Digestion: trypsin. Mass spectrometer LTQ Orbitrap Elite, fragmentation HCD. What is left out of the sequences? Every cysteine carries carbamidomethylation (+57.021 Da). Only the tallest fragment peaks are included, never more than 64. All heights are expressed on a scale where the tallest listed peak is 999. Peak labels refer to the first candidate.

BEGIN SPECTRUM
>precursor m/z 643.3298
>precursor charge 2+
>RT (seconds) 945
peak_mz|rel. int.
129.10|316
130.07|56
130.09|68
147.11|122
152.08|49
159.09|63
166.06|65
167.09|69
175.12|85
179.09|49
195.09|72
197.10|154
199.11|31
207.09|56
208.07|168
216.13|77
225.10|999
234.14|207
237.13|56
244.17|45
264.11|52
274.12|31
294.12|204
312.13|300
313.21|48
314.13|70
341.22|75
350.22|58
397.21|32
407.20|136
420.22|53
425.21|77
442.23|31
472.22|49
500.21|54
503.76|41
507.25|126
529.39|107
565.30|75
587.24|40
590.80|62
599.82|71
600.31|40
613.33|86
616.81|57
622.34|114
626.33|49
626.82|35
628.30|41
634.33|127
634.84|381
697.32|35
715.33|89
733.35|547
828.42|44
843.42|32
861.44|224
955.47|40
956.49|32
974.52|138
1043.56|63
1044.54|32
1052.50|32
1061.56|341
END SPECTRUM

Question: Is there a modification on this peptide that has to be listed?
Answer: None.

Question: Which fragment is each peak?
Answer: 147.11 = y1 +K, 234.14 = y2 +S, 420.22 = y3 +W, 507.25 = y4 +S, 733.35 = y6 +PE, 861.44 = y7 +K, 974.52 = y8 +I, 1061.56 = y9 +S, 599.82 = y10^2+ +H, 225.10 = b2 +SH, 312.13 = b3 +S, 425.21 = b4 +I, 129.10 = y1-H2O, 130.09 = y1-NH3, 216.13 = y2-H2O, 715.33 = y6-H2O, 1043.56 = y9-H2O, 1044.54 = y9-NH3, 590.80 = y10-H2O^2+, 207.09 = b2-H2O, 294.12 = b3-H2O, 407.20 = b4-H2O, 197.10 = a2, 274.12 = int(SW), 314.13 = int(PES), 442.23 = int(KPES), 500.21 = int(PESW), 587.24 = int(PESWS), 159.09 = W immonium

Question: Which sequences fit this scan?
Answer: SHSIKPESWSK [99%]